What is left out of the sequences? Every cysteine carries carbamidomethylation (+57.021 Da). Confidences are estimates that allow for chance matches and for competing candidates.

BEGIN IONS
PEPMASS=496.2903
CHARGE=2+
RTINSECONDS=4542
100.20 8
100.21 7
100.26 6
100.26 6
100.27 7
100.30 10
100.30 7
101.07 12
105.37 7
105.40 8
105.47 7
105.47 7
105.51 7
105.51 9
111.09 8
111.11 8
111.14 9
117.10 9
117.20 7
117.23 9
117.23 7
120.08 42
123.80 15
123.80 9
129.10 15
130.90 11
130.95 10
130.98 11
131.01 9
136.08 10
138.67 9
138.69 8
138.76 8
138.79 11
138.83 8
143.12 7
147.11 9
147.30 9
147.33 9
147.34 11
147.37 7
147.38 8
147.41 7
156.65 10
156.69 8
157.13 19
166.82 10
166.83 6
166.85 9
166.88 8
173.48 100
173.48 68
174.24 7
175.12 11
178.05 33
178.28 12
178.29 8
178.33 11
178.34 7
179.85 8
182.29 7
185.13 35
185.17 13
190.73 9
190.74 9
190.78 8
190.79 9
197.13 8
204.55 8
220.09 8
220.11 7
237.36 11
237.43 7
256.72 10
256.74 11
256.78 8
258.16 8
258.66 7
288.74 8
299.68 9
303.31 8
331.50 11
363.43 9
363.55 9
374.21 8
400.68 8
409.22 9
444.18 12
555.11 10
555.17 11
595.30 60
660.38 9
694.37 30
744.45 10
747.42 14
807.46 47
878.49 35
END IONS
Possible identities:
1. IALVWYAR (prob. 99%)
PTMs: none
Chemical formula: C49H74N12O10
Matched intensity: 21%
From protein: Aspartate ammonia-lyase (aspA, Q72AW9)
Organism: Nitratidesulfovibrio vulgaris
Precursor neutral mass: 990.566 Da
Order not shown by the fragments: Y6-A7
Peak labels:
imm(Y) 136.08
a2+ 157.13
y1+ 175.12
b2+ 185.13
y3+ 409.22
y4+ 595.30
y5+ 694.37
y6+ 807.46
y7+ 878.49

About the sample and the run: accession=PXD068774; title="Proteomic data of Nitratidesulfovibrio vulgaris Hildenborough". The sample originates from Nitratidesulfovibrio vulgaris str. Hildenborough. Experimental condition: strain: Hildenborough DSM 644; material: whole cell pellet; treatment: no sulfamethoxazole; dose: 0 µM; medium: hydrogen, acetate, sulfate; time: day 31, late stationary phase; extract: tryptic digest of crude extract. Cleavage enzyme: trypsin. Fragmentation was carried out by HCD, with Orbitrap Fusion as the instrument.